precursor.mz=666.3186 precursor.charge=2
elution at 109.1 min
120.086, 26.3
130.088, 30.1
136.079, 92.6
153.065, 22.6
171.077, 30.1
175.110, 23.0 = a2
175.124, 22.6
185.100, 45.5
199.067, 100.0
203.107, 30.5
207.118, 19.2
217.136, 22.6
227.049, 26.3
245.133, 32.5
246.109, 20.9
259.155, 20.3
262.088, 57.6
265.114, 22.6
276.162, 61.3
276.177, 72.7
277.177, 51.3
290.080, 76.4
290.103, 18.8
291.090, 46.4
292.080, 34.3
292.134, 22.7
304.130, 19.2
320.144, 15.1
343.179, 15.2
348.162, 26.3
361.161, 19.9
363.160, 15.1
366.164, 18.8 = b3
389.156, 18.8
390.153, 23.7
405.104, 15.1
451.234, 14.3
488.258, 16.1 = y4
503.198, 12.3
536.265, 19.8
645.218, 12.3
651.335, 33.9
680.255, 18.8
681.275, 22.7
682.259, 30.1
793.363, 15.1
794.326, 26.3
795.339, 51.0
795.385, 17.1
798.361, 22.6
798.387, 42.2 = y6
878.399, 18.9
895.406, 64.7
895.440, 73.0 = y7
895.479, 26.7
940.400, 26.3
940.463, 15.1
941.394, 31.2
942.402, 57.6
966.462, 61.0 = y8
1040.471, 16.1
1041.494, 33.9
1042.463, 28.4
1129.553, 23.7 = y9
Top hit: TTYAPFYQNAR [0.99]
Error: -6.0 ppm
Share of listed intensity explained: 13%
Bonds covered: 5 of 10
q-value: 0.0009
Order taken from the database: F6-Y7, Q8-R11

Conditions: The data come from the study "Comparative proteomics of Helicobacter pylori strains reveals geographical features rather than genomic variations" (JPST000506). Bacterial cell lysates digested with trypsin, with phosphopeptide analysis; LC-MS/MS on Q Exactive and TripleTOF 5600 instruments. Digest: trypsin.